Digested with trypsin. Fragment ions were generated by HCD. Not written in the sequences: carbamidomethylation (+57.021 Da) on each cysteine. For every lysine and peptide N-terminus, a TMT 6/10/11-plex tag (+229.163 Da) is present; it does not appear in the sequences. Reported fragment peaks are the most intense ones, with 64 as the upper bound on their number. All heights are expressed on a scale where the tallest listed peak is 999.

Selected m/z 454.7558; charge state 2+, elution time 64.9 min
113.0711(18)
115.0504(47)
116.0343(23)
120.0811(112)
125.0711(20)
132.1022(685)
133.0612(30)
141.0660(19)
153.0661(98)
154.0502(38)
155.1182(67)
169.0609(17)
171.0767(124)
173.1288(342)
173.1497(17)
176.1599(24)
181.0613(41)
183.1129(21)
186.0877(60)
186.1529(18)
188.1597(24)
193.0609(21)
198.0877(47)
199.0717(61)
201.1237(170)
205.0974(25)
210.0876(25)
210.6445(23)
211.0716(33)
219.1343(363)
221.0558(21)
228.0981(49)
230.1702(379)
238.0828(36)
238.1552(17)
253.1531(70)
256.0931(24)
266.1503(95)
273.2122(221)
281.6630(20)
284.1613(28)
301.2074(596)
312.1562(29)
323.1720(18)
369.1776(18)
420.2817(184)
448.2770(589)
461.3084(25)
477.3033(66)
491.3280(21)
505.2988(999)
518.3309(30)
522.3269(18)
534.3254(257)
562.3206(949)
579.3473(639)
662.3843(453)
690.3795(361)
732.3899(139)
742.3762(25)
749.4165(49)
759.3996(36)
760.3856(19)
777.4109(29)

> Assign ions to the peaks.
115.0504 (internal GG), 120.0811 (imm. F), 132.1022 (y1), 186.0877 (internal GQ), 201.1237 (y2-H2O), 205.0974 (internal FG), 219.1343 (y2), 230.1702 (cleaved tag), 273.2122 (a1), 301.2074 (b1), 420.2817 (a2), 448.2770 (b2), 477.3033 (a3), 505.2988 (b3), 534.3254 (a4), 562.3206 (b4), 662.3843 (a5), 690.3795 (b5), 749.4165 (a6), 759.3996 (b6-H2O), 760.3856 (b6-NH3), 777.4109 (b6)

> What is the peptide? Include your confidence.
- AFGGQSL [confident]

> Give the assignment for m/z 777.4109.
mz=777.4109; ion=b6; description=the first 6 residues (AFGGQS), charge 1+